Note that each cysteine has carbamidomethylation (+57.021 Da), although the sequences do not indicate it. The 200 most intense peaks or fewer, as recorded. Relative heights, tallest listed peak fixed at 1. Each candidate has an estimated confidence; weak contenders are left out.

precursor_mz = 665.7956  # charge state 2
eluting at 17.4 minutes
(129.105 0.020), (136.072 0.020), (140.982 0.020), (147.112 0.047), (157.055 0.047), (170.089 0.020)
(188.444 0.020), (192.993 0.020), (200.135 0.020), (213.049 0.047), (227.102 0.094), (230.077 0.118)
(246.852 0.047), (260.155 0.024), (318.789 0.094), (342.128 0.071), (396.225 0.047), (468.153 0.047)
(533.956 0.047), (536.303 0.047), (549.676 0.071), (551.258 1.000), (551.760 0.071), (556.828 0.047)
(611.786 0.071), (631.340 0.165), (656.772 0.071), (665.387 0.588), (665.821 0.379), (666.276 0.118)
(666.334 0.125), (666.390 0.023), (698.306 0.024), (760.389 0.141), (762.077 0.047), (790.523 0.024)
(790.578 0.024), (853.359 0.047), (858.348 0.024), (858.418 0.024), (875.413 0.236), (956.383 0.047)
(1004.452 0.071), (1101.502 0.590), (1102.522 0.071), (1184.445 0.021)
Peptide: NDPEDEGAENIK
P(correct): 90%
Lower-ranked matches: none found
Modifications: none; Elemental formula: C53H83N15O25; Calculated monoisotopic mass: 1329.5685 Da; Matched intensity: 53%; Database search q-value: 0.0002; Protein's organism: Actinidia chinensis; Neutral mass: 1329.577 Da; Order not shown by the fragments: N1-D2, G7-I11
Ion assignments:
  147.112 y1
  631.340 y6
  760.389 y7
  875.413 y8
  1004.452 y9
  1101.502 y10
  551.258 y10++
  230.077 b2
  1184.445 b11
  213.049 b2-NH3
  227.102 internal PE
  342.128 internal DPE
  551.760 y10++ iso1

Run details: Derived from Actinidia chinensis. Protein digestion was performed with trypsin. Data acquired on TripleTOF 6600.